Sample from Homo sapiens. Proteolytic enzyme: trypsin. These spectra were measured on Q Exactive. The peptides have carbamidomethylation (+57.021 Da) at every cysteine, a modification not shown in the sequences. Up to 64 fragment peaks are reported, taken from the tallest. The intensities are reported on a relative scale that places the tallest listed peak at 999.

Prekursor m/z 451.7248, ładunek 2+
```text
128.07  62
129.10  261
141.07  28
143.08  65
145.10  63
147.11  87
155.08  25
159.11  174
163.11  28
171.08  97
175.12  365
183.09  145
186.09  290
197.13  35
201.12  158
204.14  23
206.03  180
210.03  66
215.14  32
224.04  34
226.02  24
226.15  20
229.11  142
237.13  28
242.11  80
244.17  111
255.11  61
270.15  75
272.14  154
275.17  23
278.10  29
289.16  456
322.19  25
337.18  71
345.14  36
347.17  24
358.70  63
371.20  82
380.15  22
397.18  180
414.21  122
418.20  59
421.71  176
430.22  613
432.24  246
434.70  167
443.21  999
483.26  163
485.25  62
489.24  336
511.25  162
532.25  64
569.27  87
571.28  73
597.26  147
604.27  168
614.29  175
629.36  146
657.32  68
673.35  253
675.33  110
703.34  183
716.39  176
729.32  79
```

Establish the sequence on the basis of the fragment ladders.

For the precursor at m/z 451.7248 in charge state 2+, the neutral mass is 901.435 Da.

y-ion series, C-terminus onward, starting at 19.018 (water plus a proton):
y1 175.12: +156.10 = R
y2 289.16: +114.04 = N
y3 418.20: +129.04 = E
y4 489.24: +71.04 = A
y5 604.27: +115.03 = D
y6 703.34: +99.07 = V
End of the y ladder to MH+: 199.10 = possibly A + Q (order not shown)

In the b series, reading runs from the N-terminus and begins at a proton (1.007):
b? 414.21: +413.20 = a gap of unknown composition
b? 485.25: +71.04 = A
b? 614.29: +129.04 = E
Step from the final b ion to the whole peptide (MH+ - H2O): 270.14 = possibly N + R (order not shown)

So far the sequence reads <199.10>VDAENR, with masses in place of the unread parts.

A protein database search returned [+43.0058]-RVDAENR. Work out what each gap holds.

- [+43.0058]-R: calculated 199.107, observed 199.10
Its calculated mass is 901.437 Da, and the precursor gives 901.435.

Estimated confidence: 0.90
Peak annotations:
175.12 y1
272.14 y2-NH3
289.16 y2
397.18 b3-NH3
414.21 b3
418.20 y3
443.21 prec-NH3^2
485.25 b4
489.24 y4
597.26 b5-NH3
604.27 y5
614.29 b5
703.34 y6